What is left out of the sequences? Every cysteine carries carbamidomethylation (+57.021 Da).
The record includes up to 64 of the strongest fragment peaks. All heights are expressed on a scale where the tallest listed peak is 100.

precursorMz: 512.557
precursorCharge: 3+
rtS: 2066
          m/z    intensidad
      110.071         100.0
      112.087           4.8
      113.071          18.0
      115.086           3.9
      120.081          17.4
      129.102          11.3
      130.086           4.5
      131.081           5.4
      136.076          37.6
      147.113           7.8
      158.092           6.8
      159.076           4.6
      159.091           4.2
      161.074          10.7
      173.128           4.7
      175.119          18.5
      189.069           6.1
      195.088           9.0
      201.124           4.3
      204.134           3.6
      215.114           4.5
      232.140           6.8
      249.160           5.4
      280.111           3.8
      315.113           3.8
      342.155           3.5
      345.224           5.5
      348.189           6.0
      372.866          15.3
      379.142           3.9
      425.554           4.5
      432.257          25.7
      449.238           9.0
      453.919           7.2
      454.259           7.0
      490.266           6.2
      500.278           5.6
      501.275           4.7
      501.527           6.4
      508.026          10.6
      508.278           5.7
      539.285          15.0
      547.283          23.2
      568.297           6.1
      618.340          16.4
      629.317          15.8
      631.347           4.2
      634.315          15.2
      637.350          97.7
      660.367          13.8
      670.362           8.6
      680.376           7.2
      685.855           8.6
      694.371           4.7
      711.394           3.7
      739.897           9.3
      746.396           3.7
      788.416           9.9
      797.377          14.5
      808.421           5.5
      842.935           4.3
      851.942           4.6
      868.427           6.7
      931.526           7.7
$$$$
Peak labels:
* 120.081 = imm F
* 129.102 = y1-H2O
* 130.086 = y1-NH3
* 136.076 = imm Y
* 147.113 = y1
* 161.074 = a2
* 189.069 = b2
* 204.134 = y2
* 348.189 = y4
* 449.238 = y5
* 634.315 = y7
* 797.377 = y8
Top hit: GMATCFAYGQTGSGK [very strong, 99%]
Chemical formula: C64H98N18O22S2; Monoisotopic mass: 1534.6544 Da; Explained intensity: 19%; Cleavages seen: 7 of 14; Measured neutral mass: 1534.649 Da; Residues the ladder does not order: G1-M2, A3-A7, G9-Q10, G12-S13

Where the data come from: The study covers Homo sapiens and Mus musculus. Sample details: strain: C57BL/6; material: cerebellum; genotype: wild type; extract: whole tissue lysate (8 M urea); method: Orbitrap Exploris 480. Proteins were cut into peptides with trypsin. Acquired with HCD fragmentation.